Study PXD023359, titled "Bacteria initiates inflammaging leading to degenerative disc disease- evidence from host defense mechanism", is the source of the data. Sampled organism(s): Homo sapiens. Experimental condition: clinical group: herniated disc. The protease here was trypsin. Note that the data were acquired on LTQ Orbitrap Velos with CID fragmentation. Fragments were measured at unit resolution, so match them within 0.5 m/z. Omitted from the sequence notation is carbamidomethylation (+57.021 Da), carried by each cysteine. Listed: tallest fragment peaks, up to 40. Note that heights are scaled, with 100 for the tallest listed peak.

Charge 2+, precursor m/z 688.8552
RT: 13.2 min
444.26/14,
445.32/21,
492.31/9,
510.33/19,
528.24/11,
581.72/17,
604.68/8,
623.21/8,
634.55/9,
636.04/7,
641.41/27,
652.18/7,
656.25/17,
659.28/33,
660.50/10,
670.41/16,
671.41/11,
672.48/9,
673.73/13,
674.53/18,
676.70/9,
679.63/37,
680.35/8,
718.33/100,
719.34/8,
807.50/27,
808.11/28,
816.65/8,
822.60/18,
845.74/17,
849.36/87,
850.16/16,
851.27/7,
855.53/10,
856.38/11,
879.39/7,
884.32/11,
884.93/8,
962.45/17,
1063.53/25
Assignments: y6+ (718.33); y7+ (849.36); p-H2O++ (679.63); b6+ (659.28); b6-H2O+ (641.41); y9+ (1063.53); b5-H2O+ (510.33); y8+ (962.45); b5+ (528.24); y6+ isotope (719.34)
ID: TLVTIMPQGSCR(me)
Assignment confidence: 0.85
Modifications: methylation on R12
Molecular formula: C57H101N17O18S2
Calculated mass: 1375.6952 Da
Share of listed intensity explained: 49%
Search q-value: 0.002
Organism: Homo sapiens
Precursor neutral mass: 1375.696 Da
Order not fixed by the main ion series: T1-V3, P7-R12